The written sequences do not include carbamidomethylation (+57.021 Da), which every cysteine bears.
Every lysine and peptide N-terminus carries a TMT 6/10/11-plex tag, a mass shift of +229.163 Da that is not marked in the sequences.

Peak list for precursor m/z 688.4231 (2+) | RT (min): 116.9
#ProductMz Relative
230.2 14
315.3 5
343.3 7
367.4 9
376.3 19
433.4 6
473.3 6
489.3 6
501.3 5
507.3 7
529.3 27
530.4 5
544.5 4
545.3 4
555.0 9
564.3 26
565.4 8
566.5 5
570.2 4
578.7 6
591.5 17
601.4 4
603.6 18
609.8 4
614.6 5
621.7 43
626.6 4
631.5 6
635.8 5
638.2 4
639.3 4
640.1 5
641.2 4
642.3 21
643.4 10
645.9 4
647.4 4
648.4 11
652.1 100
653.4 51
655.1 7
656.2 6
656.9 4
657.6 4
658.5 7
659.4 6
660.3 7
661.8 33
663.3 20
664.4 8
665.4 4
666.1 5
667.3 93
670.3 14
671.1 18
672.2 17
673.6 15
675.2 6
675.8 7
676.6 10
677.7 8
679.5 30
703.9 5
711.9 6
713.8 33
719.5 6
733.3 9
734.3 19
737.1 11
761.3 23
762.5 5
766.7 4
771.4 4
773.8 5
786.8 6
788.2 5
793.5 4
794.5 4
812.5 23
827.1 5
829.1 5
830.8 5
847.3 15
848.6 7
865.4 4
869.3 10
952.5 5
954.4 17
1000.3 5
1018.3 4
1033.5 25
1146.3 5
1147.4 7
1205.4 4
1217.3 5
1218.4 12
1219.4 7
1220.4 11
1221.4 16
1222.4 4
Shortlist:
1. LGELAVGMK | 0.99
Modifications: only the fixed ones; Intensity explained: 25%; Bonds covered: 7 of 8; Protein's organism: Homo sapiens; Neutral mass: 1374.832 Da
What each peak is: a1+ = 315.3, b1+ = 343.3, y1+ = 376.3, a3+ = 501.3, y2+ = 507.3, b3+ = 529.3, b3+ M+1 = 530.4, y3+ = 564.3, y3+ M+1 = 565.4, b4+ = 642.3, b4+ M+1 = 643.4, y4+ = 663.3, y4+ M+1 = 664.4, precursor-H2O++ = 679.5, y5+ = 734.3, b6+ = 812.5, y6+ = 847.3, b7+ = 869.3, y8+ = 1033.5

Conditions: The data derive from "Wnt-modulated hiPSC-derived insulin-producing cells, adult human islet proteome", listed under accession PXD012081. Taxon: Homo sapiens. Sample details: run type: fraction series; material: hiPSC-derived pancreatic endocrine cells and adult pancreatic islets (mixed in TMT pool); extract: basic pH reversed-phase peptide fraction. Digested with trypsin. Precursors were fragmented using CID; instrument: Orbitrap Fusion. Expect fragment mass errors of up to 0.5 m/z.